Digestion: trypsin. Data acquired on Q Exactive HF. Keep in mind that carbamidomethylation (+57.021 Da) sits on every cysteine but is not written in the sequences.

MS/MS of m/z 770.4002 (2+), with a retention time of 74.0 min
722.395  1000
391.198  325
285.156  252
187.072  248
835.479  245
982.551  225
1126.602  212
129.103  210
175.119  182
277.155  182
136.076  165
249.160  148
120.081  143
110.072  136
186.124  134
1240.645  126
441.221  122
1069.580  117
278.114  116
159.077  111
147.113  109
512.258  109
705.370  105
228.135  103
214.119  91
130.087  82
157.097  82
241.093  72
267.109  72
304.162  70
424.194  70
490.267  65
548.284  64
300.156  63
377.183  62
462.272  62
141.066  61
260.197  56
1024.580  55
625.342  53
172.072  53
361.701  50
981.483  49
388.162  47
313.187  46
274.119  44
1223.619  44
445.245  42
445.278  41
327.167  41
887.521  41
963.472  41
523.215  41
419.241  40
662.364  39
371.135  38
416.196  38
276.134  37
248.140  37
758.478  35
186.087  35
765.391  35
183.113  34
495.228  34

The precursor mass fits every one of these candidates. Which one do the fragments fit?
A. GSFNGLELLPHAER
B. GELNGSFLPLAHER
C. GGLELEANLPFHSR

B, GELNGSFLPLAHER.

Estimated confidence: 99%
Peaks accounted for:
722.395 y6
187.072 b2
835.479 y7
982.551 y8
1126.602 y10
175.119 y1
120.081 Imm-F
110.072 Imm-H
1240.645 y11
441.221 y3
1069.580 y9
159.077 a2
512.258 y4
705.370 y6-NH3
228.135 int(LN)
267.109 int(HE)
304.162 y2
424.194 y3-NH3
548.284 int(PLAHE)
300.156 b3
625.342 y5
172.072 int(NG)
1223.619 y11-NH3
445.245 int(SFLP)
419.241 int(PLAH)
495.228 y4-NH3
Probably mixed in: GVQMVHESLINALK/2 at m/z 769.92, with y1 147.113, b2 157.097, y2 260.197, b3 285.156, b4 416.196, y4 445.278, y7 758.478, y8 887.521, b9 981.483, y9 1024.580